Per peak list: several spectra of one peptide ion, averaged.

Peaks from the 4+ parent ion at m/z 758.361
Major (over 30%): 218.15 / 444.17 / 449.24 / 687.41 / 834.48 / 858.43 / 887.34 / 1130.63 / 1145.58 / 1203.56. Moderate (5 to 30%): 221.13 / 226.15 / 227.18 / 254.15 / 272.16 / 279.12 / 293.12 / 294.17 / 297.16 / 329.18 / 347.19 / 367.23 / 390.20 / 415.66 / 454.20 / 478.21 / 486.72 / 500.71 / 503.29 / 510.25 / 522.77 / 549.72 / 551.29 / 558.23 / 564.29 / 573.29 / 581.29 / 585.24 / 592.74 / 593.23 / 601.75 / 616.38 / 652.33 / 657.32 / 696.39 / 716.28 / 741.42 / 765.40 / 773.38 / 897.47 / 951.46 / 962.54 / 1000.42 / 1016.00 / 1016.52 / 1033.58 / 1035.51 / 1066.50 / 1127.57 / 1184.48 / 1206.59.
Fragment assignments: y2+ 218.15, int. GLT-H2O 254.15, int. GLT 272.16, b4++ 293.12, b2+ 294.17, y3-H2O+ 329.18, y3+ 347.19, b6++ 415.66, b7++ 444.17, b3+ 454.20, b8++ 500.71, y4+ 510.25, b9-NH3++ 549.72, b9++ 558.23, y5+ 581.29, b4+ 585.24, b10-H2O++ 592.74, b10-NH3++ 593.23, b10++ 601.75, y6+ 652.33, b5+ 716.28, y14++ 773.38, y16++ 858.43, b7+ 887.34, b8+ 1000.42, y19++ 1016.00, y19++ isotope 1016.52, y10+ 1066.50, b10-H2O+ 1184.48, y11+ 1203.56
Suggested sequence: RHC(+57.02)MMNGLDSIGLTLQHDDAIAAYEAK
Estimated probability: 99%
Other possibilities: none
Theoretical neutral mass: 3029.4157 Da | Explained intensity: 50% | From protein: 3-isopropylmalate dehydratase small subunit (leuD, P30126) | Residues the ladder does not order: R1-H2, G12-L13, T14-Q16, D18-I21, A26-K27

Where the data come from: Biological source: Escherichia coli. Fragmentation = HCD.